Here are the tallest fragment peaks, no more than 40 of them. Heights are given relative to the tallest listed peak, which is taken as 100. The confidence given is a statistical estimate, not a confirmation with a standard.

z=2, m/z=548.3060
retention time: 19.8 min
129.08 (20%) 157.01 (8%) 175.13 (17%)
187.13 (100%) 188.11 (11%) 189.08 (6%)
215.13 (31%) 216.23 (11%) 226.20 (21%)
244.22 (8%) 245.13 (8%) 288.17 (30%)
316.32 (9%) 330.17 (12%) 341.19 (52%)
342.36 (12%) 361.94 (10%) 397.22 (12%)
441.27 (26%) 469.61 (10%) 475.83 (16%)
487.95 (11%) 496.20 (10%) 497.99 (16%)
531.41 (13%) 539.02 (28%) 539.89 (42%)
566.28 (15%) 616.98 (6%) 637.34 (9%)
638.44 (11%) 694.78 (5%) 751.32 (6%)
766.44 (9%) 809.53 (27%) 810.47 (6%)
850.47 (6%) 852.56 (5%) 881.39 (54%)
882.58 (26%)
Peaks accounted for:
- 187.13: a2
- 881.39: y8
- 341.19: y3
- 215.13: b2
- 882.58: y8 iso1
- 441.27: b4-H2O or y8^2
- 226.20: y2-H2O
- 129.08: y1-H2O
- 497.99: y9^2
- 566.28: y5
- 330.17: b3
- 637.34: y6
- 766.44: y7
- 244.22: y2
- 852.56: b8
Candidate sequences:
- TLDEAPKPPK	0.99
Calculated mass: 1094.5972 Da
Mass error: +0.2 ppm
Share of listed intensity explained: 55%
Backbone bonds with an ion: 7 of 9
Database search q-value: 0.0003
Residues the ladder does not order: P6-K7, P9-K10

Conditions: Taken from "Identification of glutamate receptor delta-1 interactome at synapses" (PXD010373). Taxonomy: Mus musculus. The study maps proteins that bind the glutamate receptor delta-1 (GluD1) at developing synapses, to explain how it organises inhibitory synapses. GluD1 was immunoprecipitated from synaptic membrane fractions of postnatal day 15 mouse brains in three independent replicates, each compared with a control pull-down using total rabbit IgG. Experimental condition: strain: Swiss; material: brain synaptic membrane fraction; time: postnatal day 15; extract: immunoprecipitation, on-bead tryptic digest. The protein sample was treated with trypsin for digestion. The measurements used Orbitrap Fusion Lumos as the mass spectrometer and HCD for fragmentation. Low-resolution MS/MS; allow 0.5 m/z on fragment masses.